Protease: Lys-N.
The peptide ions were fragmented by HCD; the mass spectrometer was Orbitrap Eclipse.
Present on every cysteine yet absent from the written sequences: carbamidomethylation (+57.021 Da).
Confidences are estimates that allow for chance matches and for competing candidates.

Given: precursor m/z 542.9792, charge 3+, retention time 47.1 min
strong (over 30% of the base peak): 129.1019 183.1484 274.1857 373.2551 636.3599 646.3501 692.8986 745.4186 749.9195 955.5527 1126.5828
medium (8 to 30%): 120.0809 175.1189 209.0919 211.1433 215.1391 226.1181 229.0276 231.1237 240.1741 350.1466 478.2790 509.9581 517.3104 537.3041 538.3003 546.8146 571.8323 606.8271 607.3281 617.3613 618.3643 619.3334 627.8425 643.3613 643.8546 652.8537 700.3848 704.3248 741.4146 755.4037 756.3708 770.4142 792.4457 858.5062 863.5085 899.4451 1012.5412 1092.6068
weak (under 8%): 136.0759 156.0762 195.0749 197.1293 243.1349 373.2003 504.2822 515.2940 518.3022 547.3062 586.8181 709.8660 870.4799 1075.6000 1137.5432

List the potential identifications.
KNLELAAVRGSDVRV [high, 99%]

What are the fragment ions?
226.1181 is b(2)-NH3; 243.1349 is b(4)++; 274.1857 is y(2); 373.2551 is y(3); 515.2940 is y(10)++; 518.3022 is b(10)-NH3++; 537.3041 is p-NH3+++; 571.8323 is y(11)++; 619.3334 is b(12)-NH3++; 627.8425 is b(12)++; 636.3599 is y(12)++; 692.8986 is y(13)++; 741.4146 is y(14)-NH3++; 749.9195 is y(14)++; 770.4142 is y(7)-H2O; 870.4799 is y(8)-NH3; 1012.5412 is y(10)-NH3
Likely co-fragmented peptide: KKHLEINPDHPIVETLRQ [z=4] - 517.3104 is y(4); 646.3501 is y(5); 745.4186 is y(6); 858.5062 is y(7); 863.5085 is b(7); 955.5527 is y(8); 1092.6068 is y(9)